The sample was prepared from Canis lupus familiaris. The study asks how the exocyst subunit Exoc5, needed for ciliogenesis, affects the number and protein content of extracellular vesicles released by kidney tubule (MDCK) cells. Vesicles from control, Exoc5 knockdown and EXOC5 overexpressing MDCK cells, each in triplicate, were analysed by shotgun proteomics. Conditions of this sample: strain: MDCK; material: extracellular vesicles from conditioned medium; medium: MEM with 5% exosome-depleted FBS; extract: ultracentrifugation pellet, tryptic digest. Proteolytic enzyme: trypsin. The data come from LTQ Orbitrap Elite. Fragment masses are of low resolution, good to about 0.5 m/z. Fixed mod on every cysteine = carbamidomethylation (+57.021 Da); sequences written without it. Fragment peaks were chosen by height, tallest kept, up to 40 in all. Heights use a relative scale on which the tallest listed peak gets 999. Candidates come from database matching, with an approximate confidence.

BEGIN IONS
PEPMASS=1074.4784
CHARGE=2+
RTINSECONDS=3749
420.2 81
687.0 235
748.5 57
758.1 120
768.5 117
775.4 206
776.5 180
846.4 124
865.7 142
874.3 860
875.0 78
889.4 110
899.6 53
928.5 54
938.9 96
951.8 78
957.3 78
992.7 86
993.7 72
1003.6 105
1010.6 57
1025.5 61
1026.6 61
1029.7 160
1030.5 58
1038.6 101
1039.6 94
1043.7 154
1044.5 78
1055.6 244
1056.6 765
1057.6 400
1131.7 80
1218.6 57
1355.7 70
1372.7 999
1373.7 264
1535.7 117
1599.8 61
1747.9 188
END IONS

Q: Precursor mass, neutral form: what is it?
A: By the relation M = (m/z − 1.00728) × 2, M is 2146.942 Da.

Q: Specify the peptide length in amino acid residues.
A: 20 residues.

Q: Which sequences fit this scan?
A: SLAEPDYPGSQNNPEESGTR - very high, 99%

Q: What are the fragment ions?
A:
mz,ion
420.2,y4
687.0,y13^2
748.5,a7
768.5,y14^2
775.4,y7
865.7,y16-H2O^2
874.3,y16^2
889.4,y8
938.9,y17^2
1003.6,y9
1131.7,y10
1218.6,y11
1372.7,y13
1373.7,b13
1535.7,y14
1599.8,b15
1747.9,y16

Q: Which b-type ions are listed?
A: b13 and b15.